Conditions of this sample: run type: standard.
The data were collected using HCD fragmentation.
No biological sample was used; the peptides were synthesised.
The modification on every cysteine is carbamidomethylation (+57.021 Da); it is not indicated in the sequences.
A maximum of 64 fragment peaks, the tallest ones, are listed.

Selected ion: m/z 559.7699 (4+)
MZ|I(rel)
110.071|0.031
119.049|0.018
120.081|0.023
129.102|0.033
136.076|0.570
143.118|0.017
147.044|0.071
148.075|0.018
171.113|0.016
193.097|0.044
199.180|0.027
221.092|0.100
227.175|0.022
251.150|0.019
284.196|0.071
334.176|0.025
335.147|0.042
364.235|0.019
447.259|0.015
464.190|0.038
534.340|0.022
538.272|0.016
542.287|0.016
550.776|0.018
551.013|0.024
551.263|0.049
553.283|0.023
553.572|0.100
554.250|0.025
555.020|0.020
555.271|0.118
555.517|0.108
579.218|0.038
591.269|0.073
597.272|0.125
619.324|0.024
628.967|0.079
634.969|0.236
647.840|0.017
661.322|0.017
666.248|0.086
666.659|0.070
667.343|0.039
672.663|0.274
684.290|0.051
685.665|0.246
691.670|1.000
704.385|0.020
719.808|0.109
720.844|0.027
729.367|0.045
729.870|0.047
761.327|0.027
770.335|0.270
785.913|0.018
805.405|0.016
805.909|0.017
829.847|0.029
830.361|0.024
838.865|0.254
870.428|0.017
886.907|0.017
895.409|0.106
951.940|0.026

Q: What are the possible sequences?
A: YGIIIHTAGRTCNISDECR, 0.99

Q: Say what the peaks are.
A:
* 691.67 = y18+++
* 136.08 = Imm-Y
* 672.66 = y17+++
* 770.34 = y13++
* 838.87 = y14++
* 634.97 = y16+++
* 597.27 = y15+++
* 555.27 = precursor-H2O++++
* 719.81 = y12++
* 555.52 = precursor-NH3++++
* 895.41 = y15++
* 221.09 = b2
* 666.25 = y5
* 284.20 = int(GII)
* 684.29 = y11++
* 729.87 = b13++ M+1
* 729.37 = b13++
* 193.10 = a2
* 335.15 = y2
* 579.22 = y4
* 464.19 = y3
* 110.07 = Imm-H
* 829.85 = y14-H2O++
* 199.18 = int(II-CO)
* 720.84 = b13-NH3++
* 761.33 = y6-H2O
* 951.94 = y16++
* 334.18 = b3
* 830.36 = y14-NH3++
* 553.28 = b15+++
* 227.18 = int(II)
* 364.24 = int(IIH)
* 251.15 = int(IH)
* 785.91 = b14++
* 143.12 = int(GI-CO)
* 171.11 = int(GI)
* 447.26 = b4